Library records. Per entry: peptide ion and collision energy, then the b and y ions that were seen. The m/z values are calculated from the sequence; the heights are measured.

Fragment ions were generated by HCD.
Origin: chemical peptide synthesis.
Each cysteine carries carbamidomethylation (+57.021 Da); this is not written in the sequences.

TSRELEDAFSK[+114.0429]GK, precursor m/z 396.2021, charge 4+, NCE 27
147.11 16 y1
189.09 4 b2
204.13 32 y2
237.62 3 b4^2
267.16 6 y4^2
294.16 4 b5^2
340.69 10 y5^2
345.19 8 b3
358.68 8 b6^2
416.20 32 b7^2
446.27 38 y3
451.71 9 b8^2
474.23 15 b4
533.30 100 y4
554.79 8 y9^2
587.31 27 b5
680.37 26 y5
716.36 13 b6
751.41 4 y6
831.38 46 b7
866.44 4 y7
902.42 26 b8

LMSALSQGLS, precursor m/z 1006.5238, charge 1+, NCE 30
245.13 44 b2
276.16 12 y3
332.16 60 b3
403.20 100 b4
404.21 26 y4
491.25 38 y5
516.29 55 b5
603.32 24 b6
604.33 13 y6
731.38 13 b7
788.40 56 b8

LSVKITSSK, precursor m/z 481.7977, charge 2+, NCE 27
147.11 17 y1
201.12 30 b2
234.14 9 y2
321.18 9 y3
332.21 9 y6^2
381.74 52 y7^2
422.22 26 y4
425.26 100 y8^2
428.29 9 b4
535.31 48 y5
541.37 9 b5
642.42 4 b6
663.40 65 y6
729.45 4 b7
762.47 48 y7
816.48 9 b8
849.50 39 y8

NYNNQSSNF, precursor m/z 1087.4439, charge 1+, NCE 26
166.09 1 y1
278.11 25 b2
280.13 4 y2
367.16 3 y3
392.16 12 b3
454.19 6 y4
506.20 35 b4
582.25 28 y5
634.26 100 b5
696.29 32 y6
721.29 42 b6
808.32 17 b7
810.34 33 y7
922.36 24 b8
973.40 12 y8

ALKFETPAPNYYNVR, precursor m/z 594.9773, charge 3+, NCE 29
175.12 6 y1
185.13 5 b2
274.19 3 y2
313.22 2 b3
345.69 2 b6^2
357.68 1 y5^2
388.23 12 y3
394.22 8 b7^2
429.74 2 b8^2
460.29 3 b4
463.23 100 y7^2
478.27 1 b9^2
547.27 4 y9^2
551.29 29 y4
589.33 7 b5
597.80 3 y10^2
690.38 32 b6
714.36 37 y5
787.43 2 b7
799.90 3 y13^2
828.40 35 y6
858.47 29 b8
925.45 72 y7
996.49 5 y8
1069.57 2 b10
1093.54 3 y9

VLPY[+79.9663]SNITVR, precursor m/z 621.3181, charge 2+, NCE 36
175.12 10 y1
213.16 3 b2
274.19 2 y2
375.24 7 y3
488.32 2 y4
515.24 100 y8^2
571.78 2 y9^2
602.36 3 y5
689.39 18 y6
932.42 15 y7
1029.48 25 y8

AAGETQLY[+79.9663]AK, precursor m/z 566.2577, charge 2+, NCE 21
143.08 36 b2
147.11 8 y1
200.10 14 b3
218.15 19 y2
329.15 40 b4
402.19 12 y6^2
430.19 15 b5
461.18 39 y3
466.71 3 y7^2
495.22 93 y8^2
530.74 53 y9^2
558.25 23 b6
574.26 40 y4
671.34 18 b7
702.32 23 y5
803.37 100 y6
914.37 17 b8
932.41 9 y7
985.40 3 b9
989.43 89 y8
1060.47 2 y9